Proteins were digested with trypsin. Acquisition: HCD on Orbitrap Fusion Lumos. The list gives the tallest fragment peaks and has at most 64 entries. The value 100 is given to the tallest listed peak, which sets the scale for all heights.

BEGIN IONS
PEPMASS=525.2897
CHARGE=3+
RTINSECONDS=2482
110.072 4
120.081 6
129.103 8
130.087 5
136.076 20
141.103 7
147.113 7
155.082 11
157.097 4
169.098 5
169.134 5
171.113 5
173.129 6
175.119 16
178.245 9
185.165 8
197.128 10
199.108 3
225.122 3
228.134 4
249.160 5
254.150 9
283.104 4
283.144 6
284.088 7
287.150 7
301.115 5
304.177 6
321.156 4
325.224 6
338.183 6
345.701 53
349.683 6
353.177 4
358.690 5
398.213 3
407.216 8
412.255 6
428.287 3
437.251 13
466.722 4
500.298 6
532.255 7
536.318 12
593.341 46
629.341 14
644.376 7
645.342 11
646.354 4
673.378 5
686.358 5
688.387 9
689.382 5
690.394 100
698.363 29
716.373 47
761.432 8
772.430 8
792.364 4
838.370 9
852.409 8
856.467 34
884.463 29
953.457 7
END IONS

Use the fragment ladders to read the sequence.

The neutral mass is 1572.847 Da for the 3+ precursor at m/z 525.2897.

Series: y; read from: C-terminus; start: water plus a proton (19.018):
y1 175.119: +156.101 = R
y2 338.183: +163.064 = Y
y3 437.251: +99.068 = V
y4 536.318: +99.067 = V
y5 593.341: +57.023 = G
y6 690.394: +97.053 = P
y7 761.432: +71.038 = A
From the final y ion to the full peptide (MH+): 812.42 = a gap (residues unknown)

The b series goes from the N-terminus, and its starting value is a proton (1.007):
b2 304.177: +303.170 = perhaps F + R (order unknown)
b4 500.298: +196.121 = perhaps P + V (order unknown)
b5 629.341: +129.043 = E
b6 716.373: +87.032 = S
b8 884.463: +168.090 = perhaps A + P (order unknown)

b 716.373 plus y 761.432 differs from the neutral mass plus two protons by 97.06 = P

These singly charged ions give only part of the sequence: [303.170 Da][196.121 Da]ESPAPGVVYR.

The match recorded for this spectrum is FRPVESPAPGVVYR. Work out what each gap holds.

Gap 303.170 -> FR (303.170)
Gap 196.121 -> PV (196.121)
Calculated mass 1572.841 Da; observed 1572.847 Da.

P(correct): 0.99
Peaks accounted for: [(175.119, "y1"), (338.183, "y2"), (437.251, "y3"), (536.318, "y4"), (593.341, "y5"), (690.394, "y6"), (345.701, "y6 2+"), (761.432, "y7"), (304.177, "b2"), (500.298, "b4"), (629.341, "b5"), (716.373, "b6"), (358.690, "b6 2+"), (407.216, "b7 2+"), (884.463, "b8"), (321.156, "y2-NH3"), (287.150, "b2-NH3"), (698.363, "b6-H2O"), (349.683, "b6-H2O 2+"), (398.213, "b7-H2O 2+"), (856.467, "a8"), (129.103, "int GV-CO"), (141.103, "int PA-CO"), (155.082, "int PG"), (157.097, "int GV"), (169.098, "int PA"), (169.134, "int PV-CO"), (197.128, "int PV"), (254.150, "int PGV"), (120.081, "F immonium"), (136.076, "Y immonium")]